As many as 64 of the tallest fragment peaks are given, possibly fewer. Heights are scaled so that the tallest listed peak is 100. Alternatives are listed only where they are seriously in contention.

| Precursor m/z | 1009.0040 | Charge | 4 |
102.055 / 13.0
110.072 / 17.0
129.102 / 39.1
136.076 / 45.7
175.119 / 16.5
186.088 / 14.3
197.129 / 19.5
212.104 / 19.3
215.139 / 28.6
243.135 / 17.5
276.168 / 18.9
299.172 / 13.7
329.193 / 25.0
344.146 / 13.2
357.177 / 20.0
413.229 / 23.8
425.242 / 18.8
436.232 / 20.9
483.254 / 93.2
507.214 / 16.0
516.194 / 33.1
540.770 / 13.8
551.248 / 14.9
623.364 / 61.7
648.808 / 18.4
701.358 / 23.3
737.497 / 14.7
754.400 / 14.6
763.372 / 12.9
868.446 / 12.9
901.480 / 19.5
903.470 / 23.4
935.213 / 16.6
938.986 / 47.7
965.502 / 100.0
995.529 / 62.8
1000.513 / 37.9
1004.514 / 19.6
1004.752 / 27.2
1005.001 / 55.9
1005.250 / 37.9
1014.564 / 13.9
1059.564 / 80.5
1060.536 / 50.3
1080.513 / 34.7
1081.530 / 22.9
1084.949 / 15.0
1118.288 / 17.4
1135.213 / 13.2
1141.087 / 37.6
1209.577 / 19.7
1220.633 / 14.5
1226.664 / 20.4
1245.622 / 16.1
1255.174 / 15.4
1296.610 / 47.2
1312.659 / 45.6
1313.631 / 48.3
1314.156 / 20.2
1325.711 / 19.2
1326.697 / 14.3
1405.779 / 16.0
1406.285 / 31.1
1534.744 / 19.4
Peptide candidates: {"NALHNEEQELIVRSATAIQYLDDISEDPNMPIHTR": "99%"}
Modifications: none; Formula: C172H274N50O60S; Calculated mass: 4031.9647 Da; Error: +5.5 ppm; Explained intensity: 65%; Bonds covered: 19 of 34; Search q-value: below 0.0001; Protein: UPF0147 protein MMP1188 (MMP1188, Q6LY05); Species: Methanococcus maripaludis; Neutral mass: 4031.987 Da
Fragment assignments: 965.502 = y8, 483.254 = y8++, 1059.564 = b19++, 995.529 = b18++, 623.364 = y5, 1005.001 = precursor-NH3++++ isotope, 1313.631 = y23-NH3++, 938.986 = b17++, 1296.610 = y11, 136.076 = imm Y, 1312.659 = b23++, 1005.250 = precursor-NH3++++ 2nd isotope, 1141.087 = b20++, 516.194 = int EEQE, 1004.752 = precursor-NH3++++, 413.229 = y3, 903.470 = b16++, 436.232 = b4, 1209.577 = y10, 1004.514 = precursor-H2O++++, 1534.744 = b27++, 212.104 = int PN, 276.168 = y2, 648.808 = y11++, 110.072 = imm H, 175.119 = y1, 1245.622 = y32+++, 507.214 = int YLDD, 754.400 = y6, 186.088 = b2, 540.770 = y9++, 299.172 = b3, 344.146 = int LDD, 102.055 = imm E, 868.446 = y7
Apparently also in the isolation window: EINPDIVVVSGVPHALLIENLKEINPDVITVGISDGPR (4+, m/z 1008.82): 243.135 = b2, 329.193 = y3, 357.177 = b3, 701.358 = y7, 901.480 = y9, 1014.564 = y10, 1325.711 = y13

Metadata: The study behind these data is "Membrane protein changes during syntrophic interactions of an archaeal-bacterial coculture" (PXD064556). The study's record names Nitratidesulfovibrio vulgaris str. Hildenborough and Methanococcus maripaludis S2. Sample conditions: treatment: monoculture; material: whole cells; medium: CCMA medium, anaerobic, 37 °C; time: stationary phase. Proteolysis: trypsin. The mass spectrometer used was Orbitrap Exploris 480, with HCD as the fragmentation method.